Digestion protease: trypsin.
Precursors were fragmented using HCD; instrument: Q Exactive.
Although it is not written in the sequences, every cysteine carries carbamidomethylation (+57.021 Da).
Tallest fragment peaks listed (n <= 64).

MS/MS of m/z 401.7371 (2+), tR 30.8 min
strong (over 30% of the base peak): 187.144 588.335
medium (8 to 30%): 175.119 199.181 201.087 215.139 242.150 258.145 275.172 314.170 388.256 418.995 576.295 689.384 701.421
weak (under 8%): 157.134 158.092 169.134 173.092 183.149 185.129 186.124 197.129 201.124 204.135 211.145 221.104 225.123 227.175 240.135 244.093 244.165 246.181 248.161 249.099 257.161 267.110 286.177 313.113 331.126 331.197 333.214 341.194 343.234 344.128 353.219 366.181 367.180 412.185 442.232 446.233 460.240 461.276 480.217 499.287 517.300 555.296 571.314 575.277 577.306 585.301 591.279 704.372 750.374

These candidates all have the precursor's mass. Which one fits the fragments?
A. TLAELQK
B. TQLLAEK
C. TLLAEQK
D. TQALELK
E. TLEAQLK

Select A (TLAELQK). Number of matched b and y ions: 7 for A, 1 for B, 4 for C, 1 for D and 4 for E.

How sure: 99%
Assigned peaks: y2 at 275.172, y3 at 388.256, y4 at 517.300, y5 at 588.335, y6 at 701.421, b2 at 215.139, b3 at 286.177, y2-H2O at 257.161, y2-NH3 at 258.145, y4-H2O at 499.287, y5-NH3 at 571.314, b2-H2O at 197.129, a2 at 187.144, internal LA-CO at 157.134, internal AE-CO at 173.092, internal LA at 185.129, internal AE at 201.087, internal LQ at 242.150, internal LAE at 314.170, internal AELQ at 442.232